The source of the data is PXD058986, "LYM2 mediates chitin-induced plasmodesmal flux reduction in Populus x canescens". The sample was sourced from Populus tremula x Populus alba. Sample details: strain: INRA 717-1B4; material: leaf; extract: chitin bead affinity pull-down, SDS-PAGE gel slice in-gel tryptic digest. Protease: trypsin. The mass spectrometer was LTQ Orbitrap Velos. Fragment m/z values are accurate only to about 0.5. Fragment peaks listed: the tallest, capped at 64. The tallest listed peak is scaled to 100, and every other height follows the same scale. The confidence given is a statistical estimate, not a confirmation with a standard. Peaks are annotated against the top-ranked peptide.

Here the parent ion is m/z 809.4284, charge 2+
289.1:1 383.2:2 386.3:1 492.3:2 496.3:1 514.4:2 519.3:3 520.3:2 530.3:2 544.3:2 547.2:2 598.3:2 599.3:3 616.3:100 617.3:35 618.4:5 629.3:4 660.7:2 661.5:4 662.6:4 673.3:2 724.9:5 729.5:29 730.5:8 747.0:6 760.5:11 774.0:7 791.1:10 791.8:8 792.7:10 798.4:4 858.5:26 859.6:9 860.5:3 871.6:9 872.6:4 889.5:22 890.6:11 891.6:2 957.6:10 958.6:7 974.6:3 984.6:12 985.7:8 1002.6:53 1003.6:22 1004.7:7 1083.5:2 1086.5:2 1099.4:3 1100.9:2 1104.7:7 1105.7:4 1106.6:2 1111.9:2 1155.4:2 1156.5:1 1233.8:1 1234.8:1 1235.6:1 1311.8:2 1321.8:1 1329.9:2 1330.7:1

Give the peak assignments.
ion	m/z
y4+	519.3
y5+	616.3
y6+	729.5
y7+	858.5
y8+	957.6
y9+	1104.7
y13++	774.0
b5+	514.4
b6+	661.5
b7+	760.5
b8+	889.5
b9+	1002.6
y5-NH3+	599.3
b8-H2O+	871.6
b9-H2O+	984.6
b12-H2O+	1311.8
a9+	974.6
y5+ isotope	617.3
y6+ isotope	730.5
y7+ isotope	859.6
b8-H2O+ isotope	872.6
b8+ isotope	890.6
y8+ isotope	958.6
b9-H2O+ isotope	985.7
b9+ isotope	1003.6
y9+ isotope	1105.7

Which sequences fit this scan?
AILSEFVEIPTENR (0.99)

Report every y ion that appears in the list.
y4, y5, y6, y7, y8, y9 and y13.

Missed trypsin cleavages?
Zero missed sites.

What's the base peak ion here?
That's y5+ at m/z 616.3, in other words the last 5 residues (PTENR), charge 1+.